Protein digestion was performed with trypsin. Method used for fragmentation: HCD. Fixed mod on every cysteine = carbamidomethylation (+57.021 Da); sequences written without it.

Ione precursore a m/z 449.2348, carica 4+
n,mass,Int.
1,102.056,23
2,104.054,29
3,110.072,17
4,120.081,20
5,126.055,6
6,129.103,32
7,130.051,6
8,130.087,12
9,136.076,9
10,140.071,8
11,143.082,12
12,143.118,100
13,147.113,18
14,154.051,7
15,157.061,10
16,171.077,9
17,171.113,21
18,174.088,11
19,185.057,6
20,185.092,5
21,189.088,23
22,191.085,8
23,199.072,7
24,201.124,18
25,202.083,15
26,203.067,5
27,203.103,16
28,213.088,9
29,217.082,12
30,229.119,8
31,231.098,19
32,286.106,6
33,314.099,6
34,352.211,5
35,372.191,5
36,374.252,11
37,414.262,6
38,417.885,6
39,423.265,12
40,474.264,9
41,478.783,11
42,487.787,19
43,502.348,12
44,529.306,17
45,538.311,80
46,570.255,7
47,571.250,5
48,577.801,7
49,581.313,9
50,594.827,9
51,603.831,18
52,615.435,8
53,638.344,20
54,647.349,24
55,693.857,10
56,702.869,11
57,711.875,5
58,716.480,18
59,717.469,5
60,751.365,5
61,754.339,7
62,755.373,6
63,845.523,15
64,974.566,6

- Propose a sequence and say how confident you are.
  #1 GLNSESMTEETLKRAK	firm

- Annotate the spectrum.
  102.056 [imm(E)] | 104.054 [imm(M)] | 129.103 [y(1)-H2O] | 130.087 [y(1)-NH3] | 143.118 [a(2)] | 147.113 [y(1)] | 171.113 [b(2)] | 174.088 [internal NS-CO] | 189.088 [internal SE-CO] | 199.072 [internal SE-H2O] | 201.124 [y(2)-NH3] | 202.083 [internal NS] | 203.103 [internal TE-CO] | 213.088 [internal TE-H2O] | 217.082 [internal SE] | 231.098 [internal TE] | 372.191 [b(4)] | 374.252 [y(3)] | 414.262 [y(7)-H2O²⁺] | 423.265 [y(7)²⁺] | 478.783 [y(8)-H2O²⁺] | 487.787 [y(8)²⁺] | 502.348 [y(4)] | 529.306 [y(9)-H2O²⁺] | 538.311 [y(9)²⁺] | 570.255 [b(6)-H2O] | 594.827 [y(10)-H2O²⁺] | 603.831 [y(10)²⁺] | 615.435 [y(5)] | 638.344 [y(11)-H2O²⁺] | 647.349 [y(11)²⁺] | 702.869 [y(12)-H2O²⁺] | 711.875 [y(12)²⁺] | 716.480 [y(6)] | 845.523 [y(7)] | 974.566 [y(8)]

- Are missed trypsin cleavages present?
  2; cleavage was missed after K13 and R14.

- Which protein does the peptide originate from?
  Carbamoyl-phosphate synthase [ammonia], mitochondrial (CPS1, P31327), residues 893 to 908.

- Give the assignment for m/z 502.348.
  At m/z 502.348: y(4), corresponding to the last 4 residues (KRAK), charge 1+.